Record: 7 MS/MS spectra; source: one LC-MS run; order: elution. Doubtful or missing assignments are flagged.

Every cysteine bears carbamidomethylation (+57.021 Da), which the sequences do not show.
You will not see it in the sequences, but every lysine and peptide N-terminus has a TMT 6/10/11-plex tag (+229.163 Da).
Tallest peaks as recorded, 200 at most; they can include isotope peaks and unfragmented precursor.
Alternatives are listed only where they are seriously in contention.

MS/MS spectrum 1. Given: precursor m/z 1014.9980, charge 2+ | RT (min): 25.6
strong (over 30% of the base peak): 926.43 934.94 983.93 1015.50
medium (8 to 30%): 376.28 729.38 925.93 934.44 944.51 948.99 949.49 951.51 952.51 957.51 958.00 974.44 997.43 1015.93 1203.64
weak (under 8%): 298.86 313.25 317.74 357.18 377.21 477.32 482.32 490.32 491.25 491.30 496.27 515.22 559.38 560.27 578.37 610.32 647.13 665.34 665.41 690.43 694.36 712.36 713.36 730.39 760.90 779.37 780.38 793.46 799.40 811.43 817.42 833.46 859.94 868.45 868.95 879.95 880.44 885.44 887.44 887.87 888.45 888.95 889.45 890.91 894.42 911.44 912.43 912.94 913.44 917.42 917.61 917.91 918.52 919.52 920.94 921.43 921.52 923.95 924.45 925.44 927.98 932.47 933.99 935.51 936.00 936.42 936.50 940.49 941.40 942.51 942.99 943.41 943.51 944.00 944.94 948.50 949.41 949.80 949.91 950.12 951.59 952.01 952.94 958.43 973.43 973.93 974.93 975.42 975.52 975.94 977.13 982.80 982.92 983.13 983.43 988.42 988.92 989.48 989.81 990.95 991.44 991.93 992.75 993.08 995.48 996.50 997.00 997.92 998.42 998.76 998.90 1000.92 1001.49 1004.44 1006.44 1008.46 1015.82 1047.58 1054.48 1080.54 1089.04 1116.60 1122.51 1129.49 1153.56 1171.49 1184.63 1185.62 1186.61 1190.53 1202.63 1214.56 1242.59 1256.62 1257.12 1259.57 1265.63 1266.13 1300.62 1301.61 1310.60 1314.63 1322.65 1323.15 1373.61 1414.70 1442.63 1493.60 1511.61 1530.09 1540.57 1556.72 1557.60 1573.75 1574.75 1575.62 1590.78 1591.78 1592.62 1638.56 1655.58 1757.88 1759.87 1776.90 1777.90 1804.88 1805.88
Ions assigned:
  376.28 y1
  490.32 y2
  690.43 y4
  918.52 y6
  1300.62 y9
  729.38 b4
  983.43 b6
  1116.60 y8-NH3
  1202.63 y9-H3PO4
  712.36 b4-NH3
  885.44 b6-H3PO4
  713.36 b4-NH3 iso1
  730.39 b4 iso1
  919.52 y6 iso1
ID: NRNDS(ph)SQNNSINK
P(correct): 55%
Next best: NRNDSS(ph)QNNSINK, probability 35%
Precursor neutral mass: 2027.981 Da

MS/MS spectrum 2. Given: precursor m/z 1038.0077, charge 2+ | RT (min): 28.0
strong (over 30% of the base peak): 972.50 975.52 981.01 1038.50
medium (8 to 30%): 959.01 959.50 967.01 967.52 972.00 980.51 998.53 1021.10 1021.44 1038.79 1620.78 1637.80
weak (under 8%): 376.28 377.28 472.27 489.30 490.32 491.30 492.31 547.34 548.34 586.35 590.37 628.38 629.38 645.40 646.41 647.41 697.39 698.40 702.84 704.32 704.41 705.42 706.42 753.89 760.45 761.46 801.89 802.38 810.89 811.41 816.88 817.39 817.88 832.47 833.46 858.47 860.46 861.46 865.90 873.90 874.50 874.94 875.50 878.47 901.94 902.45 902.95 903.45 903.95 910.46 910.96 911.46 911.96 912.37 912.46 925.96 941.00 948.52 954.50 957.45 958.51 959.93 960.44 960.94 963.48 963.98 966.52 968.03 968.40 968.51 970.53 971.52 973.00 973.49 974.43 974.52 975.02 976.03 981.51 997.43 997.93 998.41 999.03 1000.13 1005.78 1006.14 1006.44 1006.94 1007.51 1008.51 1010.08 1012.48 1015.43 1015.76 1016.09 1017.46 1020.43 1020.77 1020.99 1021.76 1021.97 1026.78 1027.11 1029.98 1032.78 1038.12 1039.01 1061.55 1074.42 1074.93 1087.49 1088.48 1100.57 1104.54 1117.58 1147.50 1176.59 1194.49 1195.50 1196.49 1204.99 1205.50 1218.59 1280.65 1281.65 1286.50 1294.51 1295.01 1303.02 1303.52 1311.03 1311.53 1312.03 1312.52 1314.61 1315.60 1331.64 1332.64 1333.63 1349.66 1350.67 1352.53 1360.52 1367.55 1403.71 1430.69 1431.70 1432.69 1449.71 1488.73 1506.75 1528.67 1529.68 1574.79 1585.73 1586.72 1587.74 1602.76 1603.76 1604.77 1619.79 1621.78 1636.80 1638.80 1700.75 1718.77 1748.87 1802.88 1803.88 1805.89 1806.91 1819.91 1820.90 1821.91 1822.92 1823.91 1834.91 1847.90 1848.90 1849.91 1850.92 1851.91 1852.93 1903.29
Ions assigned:
  376.28 y1
  490.32 y2
  547.34 y3
  646.41 y4
  760.45 y5
  874.50 y6
  1117.58 y8
  1280.65 y9
  802.38 y11++
  472.27 b2
  628.38 b3
  1087.49 b6
  1528.67 b10
  971.52 y7-NH3
  1349.66 y10-H3PO4
  1585.73 y11-H2O
  1586.72 y11-NH3
  1700.75 y12-NH3
  697.39 b4-H3PO4
  860.46 b5-H3PO4
  1331.64 b9-H3PO4
  377.28 y1 iso1
  548.34 y3 iso1
  629.38 b3 iso1
  647.41 y4 iso1
  698.40 b4-H3PO4 iso1
  761.46 y5 iso1
  875.50 y6 iso1
  1088.48 b6 iso1
  1281.65 y9 iso1
  1350.67 y10-H3PO4 iso1
ID: QNRS(ph)YENNNVGNK
P(correct): 90%
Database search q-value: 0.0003
Precursor neutral mass: 2074.001 Da

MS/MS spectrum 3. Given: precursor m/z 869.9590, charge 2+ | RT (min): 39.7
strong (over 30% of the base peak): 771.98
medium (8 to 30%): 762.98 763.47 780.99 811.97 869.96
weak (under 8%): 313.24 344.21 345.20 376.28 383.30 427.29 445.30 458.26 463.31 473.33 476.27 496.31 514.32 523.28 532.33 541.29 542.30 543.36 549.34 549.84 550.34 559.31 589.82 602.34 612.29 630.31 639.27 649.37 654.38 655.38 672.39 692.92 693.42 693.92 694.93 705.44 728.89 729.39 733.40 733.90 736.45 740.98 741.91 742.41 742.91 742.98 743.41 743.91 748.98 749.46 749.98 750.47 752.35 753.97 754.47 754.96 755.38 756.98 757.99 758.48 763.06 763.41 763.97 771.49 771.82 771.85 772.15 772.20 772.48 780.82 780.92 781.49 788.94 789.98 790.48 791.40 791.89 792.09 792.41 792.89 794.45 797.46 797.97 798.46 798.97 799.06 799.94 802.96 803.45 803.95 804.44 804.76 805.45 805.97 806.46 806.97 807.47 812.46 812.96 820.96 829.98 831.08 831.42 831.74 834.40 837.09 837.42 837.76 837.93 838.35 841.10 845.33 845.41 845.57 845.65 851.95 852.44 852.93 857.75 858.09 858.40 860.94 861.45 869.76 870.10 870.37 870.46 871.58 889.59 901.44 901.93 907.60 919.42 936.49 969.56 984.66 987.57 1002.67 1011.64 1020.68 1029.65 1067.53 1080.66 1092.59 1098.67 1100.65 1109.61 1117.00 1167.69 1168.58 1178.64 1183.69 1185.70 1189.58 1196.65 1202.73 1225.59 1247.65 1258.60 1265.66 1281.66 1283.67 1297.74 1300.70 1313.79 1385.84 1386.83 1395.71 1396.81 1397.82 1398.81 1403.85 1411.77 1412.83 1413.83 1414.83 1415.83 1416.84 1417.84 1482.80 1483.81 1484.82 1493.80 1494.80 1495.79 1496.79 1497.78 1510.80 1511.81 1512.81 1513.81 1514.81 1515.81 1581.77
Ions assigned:
  376.28 y1
  463.31 y2
  630.31 y3
  987.57 y4
  1100.65 y5
  1281.66 y6
  1395.71 y7
  344.21 b1
  458.26 b2
  639.27 b3
  752.35 b4
  1109.61 b5
  445.30 y2-H2O
  532.33 y3-H3PO4
  612.29 y3-H2O
  889.59 y4-H3PO4
  969.56 y4-H2O
  1002.67 y5-H3PO4
  1183.69 y6-H3PO4
  1297.74 y7-H3PO4
  649.37 y7-H3PO4++
  541.29 b3-H3PO4
  654.38 b4-H3PO4
  1011.64 b5-H3PO4
  1092.59 b5-NH3
  1178.64 b6-H3PO4
  1258.60 b6-H2O
  589.82 b6-H3PO4++
  1265.66 b7-H3PO4
  820.96 prec-H3PO4++
  860.94 prec-H2O++
  869.96 prec++
  542.30 b3-H3PO4 iso1
  655.38 b4-H3PO4 iso1
  861.45 prec-H2O++ iso1
  870.46 prec++ iso1
ID: NNT(ph)IKS(ph)SK
P(correct): 90%
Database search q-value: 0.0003
Precursor neutral mass: 1737.903 Da

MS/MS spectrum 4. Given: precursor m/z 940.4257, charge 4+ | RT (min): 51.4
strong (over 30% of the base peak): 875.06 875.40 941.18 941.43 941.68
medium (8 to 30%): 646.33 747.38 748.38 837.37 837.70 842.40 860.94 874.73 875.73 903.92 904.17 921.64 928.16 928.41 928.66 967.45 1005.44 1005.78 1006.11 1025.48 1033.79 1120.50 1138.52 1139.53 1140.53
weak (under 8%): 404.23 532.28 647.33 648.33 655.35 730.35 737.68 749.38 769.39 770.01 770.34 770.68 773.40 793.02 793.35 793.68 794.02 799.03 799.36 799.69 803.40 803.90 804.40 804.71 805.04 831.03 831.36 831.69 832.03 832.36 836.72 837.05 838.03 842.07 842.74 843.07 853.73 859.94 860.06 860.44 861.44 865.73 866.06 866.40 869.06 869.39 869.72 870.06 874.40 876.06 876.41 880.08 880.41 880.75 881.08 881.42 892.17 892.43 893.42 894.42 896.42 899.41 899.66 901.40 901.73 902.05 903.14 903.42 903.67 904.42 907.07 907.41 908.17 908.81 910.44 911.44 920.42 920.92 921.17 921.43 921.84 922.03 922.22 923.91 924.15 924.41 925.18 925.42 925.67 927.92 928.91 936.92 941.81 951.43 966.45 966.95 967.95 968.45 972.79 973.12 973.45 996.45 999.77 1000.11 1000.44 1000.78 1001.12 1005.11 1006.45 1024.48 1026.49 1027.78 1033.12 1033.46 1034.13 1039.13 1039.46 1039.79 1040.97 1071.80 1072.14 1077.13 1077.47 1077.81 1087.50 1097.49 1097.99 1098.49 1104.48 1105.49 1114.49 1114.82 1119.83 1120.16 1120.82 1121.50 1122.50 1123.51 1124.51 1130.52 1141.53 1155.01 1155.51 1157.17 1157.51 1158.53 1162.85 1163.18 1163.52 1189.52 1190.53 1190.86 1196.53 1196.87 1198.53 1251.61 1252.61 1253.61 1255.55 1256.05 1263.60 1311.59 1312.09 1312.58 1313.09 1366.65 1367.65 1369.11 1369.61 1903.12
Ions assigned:
  404.23 y3
  532.28 y4
  646.33 y5
  747.38 y6
  910.44 y7
  1024.48 y8
  1138.52 y9
  1251.61 y10
  773.40 b5
  966.45 b14++
  874.40 b20+++
  730.35 y6-NH3
  892.43 y7-H2O
  803.40 b12-H3PO4++
  859.94 b13-H3PO4++
  647.33 y5 iso1
  648.33 y5 iso2
  748.38 y6 iso1
  749.38 y6 iso2
  803.90 b12-H3PO4++ iso1
  804.40 b12-H3PO4++ iso2
  860.44 b13-H3PO4++ iso1
  860.94 b13-H3PO4++ iso2
  861.44 b13-H3PO4++ iso3
  911.44 y7 iso1
  966.95 b14++ iso1
  967.45 b14++ iso2
  967.95 b14++ iso3
  1025.48 y8 iso1
  1026.49 y8 iso2
  1139.53 y9 iso1
  1140.53 y9 iso2
  1141.53 y9 iso3
ID: NSNVEEHLRNNS(ph)IDM(ox)NNSNINNYTNQQTR
P(correct): 55%
Next best: NS(ph)NVEEHLRNNSIDM(ox)NNSNINNYTNQQTR, probability 30%
Precursor neutral mass: 3757.674 Da

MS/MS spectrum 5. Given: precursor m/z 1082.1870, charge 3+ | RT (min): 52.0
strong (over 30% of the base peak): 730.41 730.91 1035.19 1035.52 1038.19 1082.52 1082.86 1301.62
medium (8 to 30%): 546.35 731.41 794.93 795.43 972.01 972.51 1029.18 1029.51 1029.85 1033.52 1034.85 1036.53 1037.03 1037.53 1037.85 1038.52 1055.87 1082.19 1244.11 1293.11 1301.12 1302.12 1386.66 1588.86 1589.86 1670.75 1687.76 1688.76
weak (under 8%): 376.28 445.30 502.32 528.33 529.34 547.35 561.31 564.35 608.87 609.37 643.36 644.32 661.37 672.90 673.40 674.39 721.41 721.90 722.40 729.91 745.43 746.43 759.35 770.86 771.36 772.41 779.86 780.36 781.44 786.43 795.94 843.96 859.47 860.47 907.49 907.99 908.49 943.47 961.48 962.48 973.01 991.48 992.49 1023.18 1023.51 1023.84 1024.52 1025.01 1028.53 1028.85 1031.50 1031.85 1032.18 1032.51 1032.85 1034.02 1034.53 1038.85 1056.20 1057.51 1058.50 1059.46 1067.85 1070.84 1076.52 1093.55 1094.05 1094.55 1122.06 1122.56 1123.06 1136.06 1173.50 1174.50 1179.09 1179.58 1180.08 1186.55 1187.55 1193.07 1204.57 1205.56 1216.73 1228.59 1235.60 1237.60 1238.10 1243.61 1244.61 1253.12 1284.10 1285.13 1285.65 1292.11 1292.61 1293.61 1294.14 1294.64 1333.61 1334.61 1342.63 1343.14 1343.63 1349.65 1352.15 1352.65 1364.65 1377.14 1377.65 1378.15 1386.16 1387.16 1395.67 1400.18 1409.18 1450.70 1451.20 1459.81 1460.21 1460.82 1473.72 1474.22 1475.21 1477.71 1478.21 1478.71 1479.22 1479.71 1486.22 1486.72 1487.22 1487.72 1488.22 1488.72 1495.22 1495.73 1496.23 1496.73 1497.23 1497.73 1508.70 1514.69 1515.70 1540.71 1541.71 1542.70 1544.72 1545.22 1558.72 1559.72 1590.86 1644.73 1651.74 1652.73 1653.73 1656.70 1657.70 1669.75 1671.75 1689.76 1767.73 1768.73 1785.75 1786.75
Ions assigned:
  376.28 y1
  644.32 y3
  759.35 y4
  1059.46 y7
  1173.50 y8
  1656.70 y12
  1785.75 y13
  1342.63 y19++
  561.31 b3
  674.39 b4
  745.43 b5
  859.47 b6
  1216.73 b7
  608.87 b7++
  672.90 b8++
  1459.81 b9
  730.41 b9++
  1588.86 b10
  794.93 b10++
  907.49 b12++
  972.01 b13++
  1093.55 b15++
  1122.06 b16++
  1179.09 b17++
  1243.61 b18++
  1301.12 b19++
  445.30 y2-H3PO4
  546.35 y3-H3PO4
  661.37 y4-H3PO4
  961.48 y7-H3PO4
  1204.57 y9-H3PO4
  1333.61 y10-H3PO4
  1558.72 y12-H3PO4
  779.86 y12-H3PO4++
  1687.76 y13-H3PO4
  1767.73 y13-H2O
  721.41 b9-H2O++
  721.90 b9-NH3++
  1292.11 b19-H2O++
  1292.61 b19-NH3++
  1343.14 b20-NH3++
  1386.16 b21-H3PO4++
  1082.19 prec+++
  547.35 y3-H3PO4 iso1
  609.37 b7++ iso1
  673.40 b8++ iso1
  722.40 b9-NH3++ iso1
  730.91 b9++ iso1
  731.41 b9++ iso2
  746.43 b5 iso1
  780.36 y12-H3PO4++ iso1
  795.43 b10++ iso1
  795.94 b10++ iso2
  860.47 b6 iso1
  907.99 b12++ iso1
  908.49 b12++ iso2
  962.48 y7-H3PO4 iso1
  972.51 b13++ iso1
  973.01 b13++ iso2
  1094.05 b15++ iso1
  1094.55 b15++ iso2
  1122.56 b16++ iso1
  1123.06 b16++ iso2
  1174.50 y8 iso1
  1179.58 b17++ iso1
  1180.08 b17++ iso2
  1205.56 y9-H3PO4 iso1
  1244.11 b18++ iso1
  1244.61 b18++ iso2
  1293.11 b19-NH3++ iso1
  1293.61 b19-NH3++ iso2
  1301.62 b19++ iso1
  1302.12 b19++ iso2
  1334.61 y10-H3PO4 iso1
  1343.63 b20-NH3++ iso1
  1460.82 b9 iso1
  1559.72 y12-H3PO4 iso1
  1589.86 b10 iso1
  1590.86 b10 iso2
  1657.70 y12 iso1
  1688.76 y13-H3PO4 iso1
  1689.76 y13-H3PO4 iso2
  1768.73 y13-H2O iso1
  1786.75 y13 iso1
ID: TTELANKQDEPQEENGNEDTS(ph)K
P(correct): 90%
Next best: TTELANKQDEPQEENGNEDT(ph)SK, probability 10%
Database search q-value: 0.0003
Precursor neutral mass: 3243.539 Da

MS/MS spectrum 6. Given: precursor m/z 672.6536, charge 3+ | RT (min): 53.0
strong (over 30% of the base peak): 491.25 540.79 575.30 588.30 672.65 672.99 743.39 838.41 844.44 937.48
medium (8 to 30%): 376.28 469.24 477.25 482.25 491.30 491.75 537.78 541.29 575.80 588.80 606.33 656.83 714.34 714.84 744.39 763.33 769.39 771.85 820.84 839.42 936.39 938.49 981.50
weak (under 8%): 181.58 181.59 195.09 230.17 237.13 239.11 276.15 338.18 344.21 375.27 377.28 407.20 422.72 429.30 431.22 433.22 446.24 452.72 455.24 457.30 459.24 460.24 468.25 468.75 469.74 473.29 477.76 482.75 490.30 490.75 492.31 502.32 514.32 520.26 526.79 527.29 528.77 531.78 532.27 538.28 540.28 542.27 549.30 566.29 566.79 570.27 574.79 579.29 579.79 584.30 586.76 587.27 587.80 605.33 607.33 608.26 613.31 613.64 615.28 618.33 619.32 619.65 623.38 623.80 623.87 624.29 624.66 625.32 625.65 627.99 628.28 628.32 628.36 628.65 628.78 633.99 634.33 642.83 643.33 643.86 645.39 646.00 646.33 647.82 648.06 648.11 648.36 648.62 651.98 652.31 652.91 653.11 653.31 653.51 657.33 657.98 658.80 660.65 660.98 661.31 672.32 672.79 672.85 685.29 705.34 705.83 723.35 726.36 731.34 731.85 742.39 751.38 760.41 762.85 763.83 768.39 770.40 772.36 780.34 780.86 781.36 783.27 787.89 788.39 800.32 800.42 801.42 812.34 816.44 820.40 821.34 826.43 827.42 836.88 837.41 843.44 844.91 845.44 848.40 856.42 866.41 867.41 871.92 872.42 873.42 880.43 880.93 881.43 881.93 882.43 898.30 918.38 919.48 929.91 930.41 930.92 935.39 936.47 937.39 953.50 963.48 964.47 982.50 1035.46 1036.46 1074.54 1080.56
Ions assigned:
  376.28 y1
  491.30 y2
  606.33 y3
  769.39 y4
  936.39 y5
  1035.46 y6
  586.76 y7++
  780.34 y11++
  836.88 y12++
  344.21 b1
  457.30 b2
  514.32 b3
  628.36 b4
  743.39 b5
  844.44 b6
  981.50 b7
  491.25 b7++
  1080.56 b8
  540.79 b8++
  624.29 b9++
  763.33 b11++
  820.84 b12++
  473.29 y2-H2O
  751.38 y4-H2O
  838.41 y5-H3PO4
  918.38 y5-H2O
  937.48 y6-H3PO4
  469.24 y6-H3PO4++
  1074.54 y7-H3PO4
  537.78 y7-H3PO4++
  588.30 y8-H3PO4++
  628.28 y8-H2O++
  731.34 y11-H3PO4++
  787.89 y12-H3PO4++
  726.36 b5-NH3
  826.43 b6-H2O
  963.48 b7-H2O
  964.47 b7-NH3
  482.25 b7-H2O++
  531.78 b8-H2O++
  532.27 b8-NH3++
  575.30 b9-H3PO4++
  615.28 b9-H2O++
  656.83 b10-H3PO4++
  714.34 b11-H3PO4++
  771.85 b12-H3PO4++
  812.34 b12-NH3++
  429.30 a2
  816.44 a6
  953.50 a7
  672.65 prec+++
  237.13 int(HV)
  239.11 int(TH)
  338.18 int(THV)
  230.17 cleaved tag
  377.28 y1 iso1
  469.74 y6-H3PO4++ iso1
  482.75 b7-H2O++ iso1
  491.75 b7++ iso1
  492.31 y2 iso1
  538.28 y7-H3PO4++ iso1
  541.29 b8++ iso1
  575.80 b9-H3PO4++ iso1
  587.27 y7++ iso1
  588.80 y8-H3PO4++ iso1
  607.33 y3 iso1
  657.33 b10-H3PO4++ iso1
  672.99 prec+++ iso1
  714.84 b11-H3PO4++ iso1
  731.85 y11-H3PO4++ iso1
  744.39 b5 iso1
  763.83 b11++ iso1
  770.40 y4 iso1
  772.36 b12-H3PO4++ iso1
  788.39 y12-H3PO4++ iso1
  821.34 b12++ iso1
  839.42 y5-H3PO4 iso1
  845.44 b6 iso1
  937.39 y5 iso1
  938.49 y6-H3PO4 iso1
  982.50 b7 iso1
  1036.46 y6 iso1
ID: NIGNDTHVS(ph)YDDK
P(correct): 99%
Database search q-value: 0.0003
Precursor neutral mass: 2014.939 Da

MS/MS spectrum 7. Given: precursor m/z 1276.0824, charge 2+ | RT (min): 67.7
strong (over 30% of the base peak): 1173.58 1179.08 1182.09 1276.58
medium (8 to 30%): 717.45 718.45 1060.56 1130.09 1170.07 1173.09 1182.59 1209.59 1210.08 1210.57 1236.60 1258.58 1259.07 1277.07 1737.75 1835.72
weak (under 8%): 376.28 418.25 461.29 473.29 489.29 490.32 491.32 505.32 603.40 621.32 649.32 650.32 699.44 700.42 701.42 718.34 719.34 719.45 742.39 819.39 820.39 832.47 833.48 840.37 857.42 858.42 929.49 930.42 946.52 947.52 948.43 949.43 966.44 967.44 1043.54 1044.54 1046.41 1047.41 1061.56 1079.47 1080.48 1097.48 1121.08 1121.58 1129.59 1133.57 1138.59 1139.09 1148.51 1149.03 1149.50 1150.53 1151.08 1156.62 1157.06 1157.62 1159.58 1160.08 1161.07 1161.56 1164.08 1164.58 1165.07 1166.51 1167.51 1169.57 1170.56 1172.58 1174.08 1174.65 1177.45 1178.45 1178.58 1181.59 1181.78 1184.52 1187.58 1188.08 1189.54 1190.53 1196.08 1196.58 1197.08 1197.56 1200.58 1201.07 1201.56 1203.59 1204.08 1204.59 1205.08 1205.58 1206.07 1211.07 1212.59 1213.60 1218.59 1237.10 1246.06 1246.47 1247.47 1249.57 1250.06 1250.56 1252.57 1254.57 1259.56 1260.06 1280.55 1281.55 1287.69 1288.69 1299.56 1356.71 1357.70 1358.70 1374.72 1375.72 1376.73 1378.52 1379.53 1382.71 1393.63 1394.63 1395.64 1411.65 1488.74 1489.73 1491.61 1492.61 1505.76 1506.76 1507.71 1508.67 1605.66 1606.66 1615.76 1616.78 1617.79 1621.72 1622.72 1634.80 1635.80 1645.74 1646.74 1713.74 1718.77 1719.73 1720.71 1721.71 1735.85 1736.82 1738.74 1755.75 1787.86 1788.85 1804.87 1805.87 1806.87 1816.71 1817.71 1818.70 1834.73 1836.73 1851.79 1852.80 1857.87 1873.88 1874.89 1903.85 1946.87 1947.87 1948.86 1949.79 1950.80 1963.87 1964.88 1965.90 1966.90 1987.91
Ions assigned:
  376.28 y1
  490.32 y2
  603.40 y3
  717.45 y4
  832.47 y5
  946.52 y6
  1060.56 y7
  1287.69 y9
  1374.72 y10
  1505.76 y11
  1634.80 y12
  1735.85 y13
  418.25 b2
  489.29 b3
  649.32 b4
  1046.41 b7
  1177.45 b8
  1378.52 b10
  1491.61 b11
  1605.66 b12
  1834.73 b14
  473.29 y2-NH3
  699.44 y4-H2O
  700.42 y4-NH3
  929.49 y6-NH3
  1043.54 y7-NH3
  1156.62 y8-NH3
  1356.71 y10-H2O
  1357.70 y10-NH3
  1488.74 y11-NH3
  1616.78 y12-H2O
  1617.79 y12-NH3
  1804.87 y14-H3PO4
  718.34 b5-H3PO4
  819.39 b6-H3PO4
  948.43 b7-H3PO4
  1079.47 b8-H3PO4
  1166.51 b9-H3PO4
  1246.47 b9-H2O
  1280.55 b10-H3PO4
  1393.63 b11-H3PO4
  1621.72 b13-H3PO4
  1816.71 b14-H2O
  1817.71 b14-NH3
  1963.87 b16-H3PO4
  461.29 a3
  621.32 a4
  491.32 y2 iso1
  650.32 b4 iso1
  701.42 y4-NH3 iso1
  718.45 y4 iso1
  719.34 b5-H3PO4 iso1
  719.45 y4 iso2
  820.39 b6-H3PO4 iso1
  833.48 y5 iso1
  947.52 y6 iso1
  949.43 b7-H3PO4 iso1
  1044.54 y7-NH3 iso1
  1047.41 b7 iso1
  1061.56 y7 iso1
  1080.48 b8-H3PO4 iso1
  1157.62 y8-NH3 iso1
  1167.51 b9-H3PO4 iso1
  1178.45 b8 iso1
  1247.47 b9-H2O iso1
  1281.55 b10-H3PO4 iso1
  1288.69 y9 iso1
  1358.70 y10-NH3 iso1
  1375.72 y10 iso1
  1376.73 y10 iso2
  1379.53 b10 iso1
  1394.63 b11-H3PO4 iso1
  1395.64 b11-H3PO4 iso2
  1492.61 b11 iso1
  1506.76 y11 iso1
  1606.66 b12 iso1
  1622.72 b13-H3PO4 iso1
  1818.70 b14-NH3 iso1
ID: STACS(ph)TEMSNINNDNINK
P(correct): 98%
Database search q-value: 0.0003
Precursor neutral mass: 2550.150 Da

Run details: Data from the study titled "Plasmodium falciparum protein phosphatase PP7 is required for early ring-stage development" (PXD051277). The origin of the sample is Plasmodium falciparum 3D7. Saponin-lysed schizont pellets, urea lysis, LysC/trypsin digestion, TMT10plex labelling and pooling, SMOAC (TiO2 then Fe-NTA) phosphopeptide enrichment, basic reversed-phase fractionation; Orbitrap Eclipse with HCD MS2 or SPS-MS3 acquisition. Recorded for this sample: strain: 3D7 DiCre PP7-HA:loxP; material: schizonts (saponin-lysed parasite pellet); medium: RPMI 1640 with Albumax II in human erythrocytes; extract: SMOAC phosphopeptide enrichment, basic reversed-phase fractionation; tmt channels: vehicle (DMSO) vs rapamycin-induced PP7 disruption, 5 each; fraction: fraction 4. Proteolysis was carried out with trypsin. Fragment spectra were generated by CID and measured on Orbitrap Eclipse.